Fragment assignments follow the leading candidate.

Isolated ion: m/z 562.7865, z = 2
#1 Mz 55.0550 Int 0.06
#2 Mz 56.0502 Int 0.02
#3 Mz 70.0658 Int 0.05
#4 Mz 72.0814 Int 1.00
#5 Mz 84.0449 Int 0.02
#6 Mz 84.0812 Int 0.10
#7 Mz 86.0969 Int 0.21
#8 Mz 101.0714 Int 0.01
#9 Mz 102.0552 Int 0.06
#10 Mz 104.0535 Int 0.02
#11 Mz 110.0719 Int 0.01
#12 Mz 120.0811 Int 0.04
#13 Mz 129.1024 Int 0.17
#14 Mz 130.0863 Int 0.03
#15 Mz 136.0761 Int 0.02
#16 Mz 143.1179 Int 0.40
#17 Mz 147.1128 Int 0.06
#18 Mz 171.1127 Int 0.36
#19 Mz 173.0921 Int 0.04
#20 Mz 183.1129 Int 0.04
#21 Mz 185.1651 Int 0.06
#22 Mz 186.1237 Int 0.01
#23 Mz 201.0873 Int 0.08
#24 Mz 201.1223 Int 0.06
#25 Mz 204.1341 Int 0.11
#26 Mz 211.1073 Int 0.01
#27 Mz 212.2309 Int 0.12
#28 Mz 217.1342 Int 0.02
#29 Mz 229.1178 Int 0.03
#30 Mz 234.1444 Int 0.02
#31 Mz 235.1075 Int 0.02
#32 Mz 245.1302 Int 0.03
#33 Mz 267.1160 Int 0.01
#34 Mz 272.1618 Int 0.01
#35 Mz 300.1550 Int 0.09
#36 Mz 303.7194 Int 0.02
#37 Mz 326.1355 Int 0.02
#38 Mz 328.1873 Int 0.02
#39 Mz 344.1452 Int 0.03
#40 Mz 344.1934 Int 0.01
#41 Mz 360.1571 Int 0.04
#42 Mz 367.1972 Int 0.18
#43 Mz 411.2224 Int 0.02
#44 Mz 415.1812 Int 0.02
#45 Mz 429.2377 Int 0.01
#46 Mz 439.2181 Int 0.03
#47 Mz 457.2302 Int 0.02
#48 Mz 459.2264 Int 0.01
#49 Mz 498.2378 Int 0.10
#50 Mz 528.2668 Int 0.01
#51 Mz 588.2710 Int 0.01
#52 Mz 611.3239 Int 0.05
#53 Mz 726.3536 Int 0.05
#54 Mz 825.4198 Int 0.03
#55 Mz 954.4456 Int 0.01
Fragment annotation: 147.11 -> y1, 204.13 -> y2, 367.20 -> y3, 498.24 -> y4, 611.32 -> y5, 726.35 -> y6, 825.42 -> y7, 171.11 -> b2, 300.16 -> b3, 129.10 -> y1-H2O, 130.09 -> y1-NH3, 186.12 -> y2-H2O, 143.12 -> a2, 272.16 -> a3, 173.09 -> AE-CO internal, 201.09 -> AE internal, 201.12 -> EV-CO internal, 211.11 -> EV-H2O internal, 229.12 -> EV internal, 245.13 -> IM internal, 326.14 -> EVD-H2O internal, 328.19 -> VDI internal, 344.15 -> EVD internal, 360.16 -> DIM internal, 415.18 -> AEVD internal, 457.23 -> EVDI internal, 459.23 -> VDIM internal, 72.08 -> V immonium, 84.04 -> E-H2O immonium, 84.08 -> K-NH3 immonium, 86.10 -> L/I immonium, 102.06 -> E immonium, 104.05 -> M immonium, 136.08 -> Y immonium
Best candidate: VAEVDIMYGK (prob. 99%)
PTMs: none; Formula: C50H81N11O16S; Backbone bonds with an ion: 8 of 9; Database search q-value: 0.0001; Protein: Protein RecA (recA, A0A3F3H6V3); Protein's organism: Fructobacillus tropaeoli

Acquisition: The sample material stems from Fructobacillus tropaeoli. Experimental condition: strain: CRL 2034; material: cell-free extract; medium: MRSf; time: 24 h growth; extract: size-exclusion chromatography selenium peak fraction, trypsin digest. Peptides were generated by digestion with trypsin. MS/MS on Q Exactive HF, fragmentation by HCD.